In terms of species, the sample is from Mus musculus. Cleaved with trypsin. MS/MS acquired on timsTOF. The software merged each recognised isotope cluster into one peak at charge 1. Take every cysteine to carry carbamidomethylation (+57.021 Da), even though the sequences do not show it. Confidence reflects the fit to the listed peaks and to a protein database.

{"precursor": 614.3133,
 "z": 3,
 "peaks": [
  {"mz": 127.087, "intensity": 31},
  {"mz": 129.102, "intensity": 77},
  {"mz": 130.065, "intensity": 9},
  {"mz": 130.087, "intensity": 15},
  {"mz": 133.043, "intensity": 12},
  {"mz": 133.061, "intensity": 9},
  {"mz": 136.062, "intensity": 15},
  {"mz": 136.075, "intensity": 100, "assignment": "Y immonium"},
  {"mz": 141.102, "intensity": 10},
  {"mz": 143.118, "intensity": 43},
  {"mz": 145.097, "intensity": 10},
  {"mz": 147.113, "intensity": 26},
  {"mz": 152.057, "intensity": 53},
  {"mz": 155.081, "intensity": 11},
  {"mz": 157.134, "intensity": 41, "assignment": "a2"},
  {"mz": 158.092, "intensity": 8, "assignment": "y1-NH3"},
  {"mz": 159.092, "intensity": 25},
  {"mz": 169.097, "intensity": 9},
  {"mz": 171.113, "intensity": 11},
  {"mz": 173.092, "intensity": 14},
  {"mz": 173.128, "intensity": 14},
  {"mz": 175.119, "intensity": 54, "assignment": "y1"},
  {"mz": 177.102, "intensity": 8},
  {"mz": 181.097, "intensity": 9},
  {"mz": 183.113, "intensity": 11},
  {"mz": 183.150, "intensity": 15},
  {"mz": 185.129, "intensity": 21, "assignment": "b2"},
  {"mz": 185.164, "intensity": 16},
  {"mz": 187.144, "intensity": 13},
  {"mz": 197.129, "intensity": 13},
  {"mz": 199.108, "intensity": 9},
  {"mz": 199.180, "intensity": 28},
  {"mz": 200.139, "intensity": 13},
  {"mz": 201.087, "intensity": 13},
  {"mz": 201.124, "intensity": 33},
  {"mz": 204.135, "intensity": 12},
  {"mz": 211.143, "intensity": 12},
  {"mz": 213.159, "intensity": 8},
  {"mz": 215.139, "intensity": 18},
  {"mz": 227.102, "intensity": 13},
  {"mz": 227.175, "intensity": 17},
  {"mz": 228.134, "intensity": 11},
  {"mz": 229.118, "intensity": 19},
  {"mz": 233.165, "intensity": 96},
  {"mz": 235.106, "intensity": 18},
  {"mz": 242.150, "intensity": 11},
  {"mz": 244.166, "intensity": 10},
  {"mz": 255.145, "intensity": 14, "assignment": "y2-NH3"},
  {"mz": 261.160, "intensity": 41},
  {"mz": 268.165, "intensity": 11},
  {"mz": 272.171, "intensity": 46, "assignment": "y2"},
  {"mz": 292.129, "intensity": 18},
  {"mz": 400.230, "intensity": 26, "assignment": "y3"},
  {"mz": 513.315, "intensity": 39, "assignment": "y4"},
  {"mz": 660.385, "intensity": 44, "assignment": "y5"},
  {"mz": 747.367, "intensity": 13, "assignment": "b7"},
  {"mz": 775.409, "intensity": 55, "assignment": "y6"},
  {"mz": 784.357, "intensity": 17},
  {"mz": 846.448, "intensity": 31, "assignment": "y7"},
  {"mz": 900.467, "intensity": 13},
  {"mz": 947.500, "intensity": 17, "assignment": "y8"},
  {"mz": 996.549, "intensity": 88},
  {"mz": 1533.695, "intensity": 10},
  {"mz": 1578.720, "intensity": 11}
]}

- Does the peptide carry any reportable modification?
  No, none.

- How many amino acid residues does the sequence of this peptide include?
  Residues: 16.

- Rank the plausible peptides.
  ALYQAEAFTADFLQPR 0.99

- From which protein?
  Serpina3h protein (Serpina3h, A2RTV1), residues 148 to 163.

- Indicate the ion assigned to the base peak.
  m/z 136.075 = Y immonium; the immonium ion of tyrosine.